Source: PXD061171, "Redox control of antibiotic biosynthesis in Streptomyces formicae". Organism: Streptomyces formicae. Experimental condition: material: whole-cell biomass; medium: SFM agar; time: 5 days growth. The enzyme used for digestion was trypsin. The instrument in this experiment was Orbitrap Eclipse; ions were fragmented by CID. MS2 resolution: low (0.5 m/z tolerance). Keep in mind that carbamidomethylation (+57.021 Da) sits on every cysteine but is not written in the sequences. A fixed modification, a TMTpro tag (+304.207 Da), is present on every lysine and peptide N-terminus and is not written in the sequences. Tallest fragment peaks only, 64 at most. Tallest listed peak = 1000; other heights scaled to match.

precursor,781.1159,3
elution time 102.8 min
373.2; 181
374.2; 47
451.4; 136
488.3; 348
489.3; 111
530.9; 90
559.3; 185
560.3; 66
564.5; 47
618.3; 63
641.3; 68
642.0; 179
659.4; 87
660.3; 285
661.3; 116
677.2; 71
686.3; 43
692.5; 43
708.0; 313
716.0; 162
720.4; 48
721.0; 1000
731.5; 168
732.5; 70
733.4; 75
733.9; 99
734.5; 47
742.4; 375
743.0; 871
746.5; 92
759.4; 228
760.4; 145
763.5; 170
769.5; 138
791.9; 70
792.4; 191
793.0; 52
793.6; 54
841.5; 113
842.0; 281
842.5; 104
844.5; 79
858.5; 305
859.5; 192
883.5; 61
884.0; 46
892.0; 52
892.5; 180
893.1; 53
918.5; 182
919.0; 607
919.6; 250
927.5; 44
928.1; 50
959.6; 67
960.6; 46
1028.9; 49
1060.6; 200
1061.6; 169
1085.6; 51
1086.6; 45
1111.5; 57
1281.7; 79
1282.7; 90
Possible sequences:
#1 IEAILDTPVNIVVTADPTR: 99%
Theoretical neutral mass: 2340.3225 Da
Precursor mass error: +1.4 ppm
Backbone bonds with an ion: 12 of 18
Taxon: Streptomyces formicae
Residues the ladder does not order: I1-A3, P8-V9, N10-I11, P17-R19
Annotated peaks:
919.0 b15-18^2
742.4 b11^2
488.3 y4
858.5 y8
660.3 y6
842.0 b13^2
759.4 y7
1060.6 b7
859.5 y8 iso1
792.4 b12^2
559.3 y5
373.2 y3
892.5 b14^2
1061.6 b7 iso1
731.5 b4
760.4 y7 iso1
661.3 y6 iso1
489.3 y4 iso1
530.9 b7^2
1281.7 y12
844.5 b5
733.4 b11-18^2
732.5 b4 iso1
641.3 y12^2
959.6 b6
560.3 y5 iso1
618.3 b3
1085.6 y10
374.2 y3 iso1
960.6 b6 iso1
927.5 b15^2